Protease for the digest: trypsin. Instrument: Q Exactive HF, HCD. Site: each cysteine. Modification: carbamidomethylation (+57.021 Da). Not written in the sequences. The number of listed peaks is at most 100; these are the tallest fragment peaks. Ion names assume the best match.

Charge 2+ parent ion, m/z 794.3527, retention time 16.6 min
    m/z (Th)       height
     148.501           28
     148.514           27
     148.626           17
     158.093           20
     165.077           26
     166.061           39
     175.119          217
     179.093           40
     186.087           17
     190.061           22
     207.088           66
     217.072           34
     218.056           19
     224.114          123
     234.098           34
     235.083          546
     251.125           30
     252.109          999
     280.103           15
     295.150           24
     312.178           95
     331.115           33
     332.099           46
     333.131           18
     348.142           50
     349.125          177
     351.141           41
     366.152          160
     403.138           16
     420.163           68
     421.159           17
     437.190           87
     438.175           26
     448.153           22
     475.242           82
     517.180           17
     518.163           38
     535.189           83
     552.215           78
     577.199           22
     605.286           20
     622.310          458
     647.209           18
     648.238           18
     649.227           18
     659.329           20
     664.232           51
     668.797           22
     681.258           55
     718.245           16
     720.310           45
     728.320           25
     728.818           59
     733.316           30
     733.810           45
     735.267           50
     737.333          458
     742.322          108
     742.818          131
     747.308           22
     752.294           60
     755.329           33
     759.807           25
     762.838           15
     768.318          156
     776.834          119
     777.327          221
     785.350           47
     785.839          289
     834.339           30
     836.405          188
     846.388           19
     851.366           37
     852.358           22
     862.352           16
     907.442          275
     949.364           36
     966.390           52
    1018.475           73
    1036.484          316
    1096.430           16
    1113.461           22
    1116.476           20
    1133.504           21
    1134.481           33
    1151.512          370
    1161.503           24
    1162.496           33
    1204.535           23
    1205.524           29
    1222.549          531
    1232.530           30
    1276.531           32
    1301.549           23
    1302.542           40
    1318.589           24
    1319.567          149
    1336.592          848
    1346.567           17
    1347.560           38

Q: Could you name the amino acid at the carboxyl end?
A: Arginine [R].

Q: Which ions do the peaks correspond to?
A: 158.093 y1-NH3 | 175.119 y1 | 186.087 NA internal | 224.114 a2 | 234.098 b2-H2O | 235.083 b2-NH3 | 252.109 b2 | 295.150 y2-NH3 | 312.178 y2 | 348.142 b3-H2O | 349.125 b3-NH3 | 366.152 b3 | 420.163 b4-NH3 | 437.190 b4 | 438.175 HNAD internal | 475.242 y3 | 535.189 b5-NH3 | 552.215 b5 | 605.286 y4-NH3 | 622.310 y4 | 664.232 b6-NH3 | 668.797 y11++ | 681.258 b6 | 720.310 y5-NH3 | 728.320 y12-H2O++ | 728.818 y12-NH3++ | 735.267 b7-NH3 | 737.333 y5 | 752.294 b7 | 785.350 p-H2O++ | 785.839 p-NH3++ | 834.339 b8-NH3 | 836.405 y6 | 851.366 b8 | 907.442 y7 | 949.364 b9-NH3 | 966.390 b9 | 1018.475 y8-H2O | 1036.484 y8 | 1096.430 b10-NH3 | 1113.461 b10 | 1133.504 y9-H2O | 1134.481 y9-NH3 | 1151.512 y9 | 1204.535 y10-H2O | 1205.524 y10-NH3 | 1222.549 y10 | 1276.531 b11 | 1318.589 y11-H2O | 1319.567 y11-NH3 | 1336.592 y11

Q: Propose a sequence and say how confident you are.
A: NHNADEAVDFYHR, almost certain, 99%

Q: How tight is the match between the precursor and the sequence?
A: Calculation gives m/z 794.3504, hence an error of +2.9 ppm.